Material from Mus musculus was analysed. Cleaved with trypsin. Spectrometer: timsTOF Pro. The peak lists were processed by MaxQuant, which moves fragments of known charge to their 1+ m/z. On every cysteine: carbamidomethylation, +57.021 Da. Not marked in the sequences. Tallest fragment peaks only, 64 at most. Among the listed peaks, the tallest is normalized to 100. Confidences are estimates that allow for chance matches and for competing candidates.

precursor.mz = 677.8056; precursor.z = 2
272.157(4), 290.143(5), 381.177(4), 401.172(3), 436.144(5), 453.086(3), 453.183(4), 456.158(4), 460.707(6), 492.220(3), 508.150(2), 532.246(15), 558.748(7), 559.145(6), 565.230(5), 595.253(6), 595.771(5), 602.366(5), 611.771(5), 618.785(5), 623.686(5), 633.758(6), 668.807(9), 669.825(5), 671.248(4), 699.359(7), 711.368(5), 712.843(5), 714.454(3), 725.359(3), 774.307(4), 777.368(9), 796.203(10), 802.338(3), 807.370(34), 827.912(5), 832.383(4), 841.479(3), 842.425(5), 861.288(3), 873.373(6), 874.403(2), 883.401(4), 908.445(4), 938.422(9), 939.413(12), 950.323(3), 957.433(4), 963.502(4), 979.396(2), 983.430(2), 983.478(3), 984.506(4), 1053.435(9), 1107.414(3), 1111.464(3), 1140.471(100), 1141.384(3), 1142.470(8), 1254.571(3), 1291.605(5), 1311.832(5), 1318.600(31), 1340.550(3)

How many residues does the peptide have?
The peptide is 11 residues long.

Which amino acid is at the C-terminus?
Arginine (R)

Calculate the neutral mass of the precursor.
The value is 1353.597 Da, the product of (m/z − 1.00728) and 2.

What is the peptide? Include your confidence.
TISDMFQNQDR, 0.99

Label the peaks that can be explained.
290.143: y2+; 401.172: y3-NH3+; 460.707: y7-H2O++; 532.246: y4+; 668.807: precursor-H2O++; 807.370: y6+; 938.422: y7+; 1053.435: y8+; 1140.471: y9+

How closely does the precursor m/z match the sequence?
Calculated m/z: 677.8064; error: -1.2 ppm.

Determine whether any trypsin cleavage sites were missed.
No, none.

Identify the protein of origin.
Peptidyl-prolyl cis-trans isomerase FKBP10 (Fkbp10, Q61576), residues 545 to 555.

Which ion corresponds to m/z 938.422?
It is y7+ at m/z 938.422: the last 7 residues (MFQNQDR), charge 1+.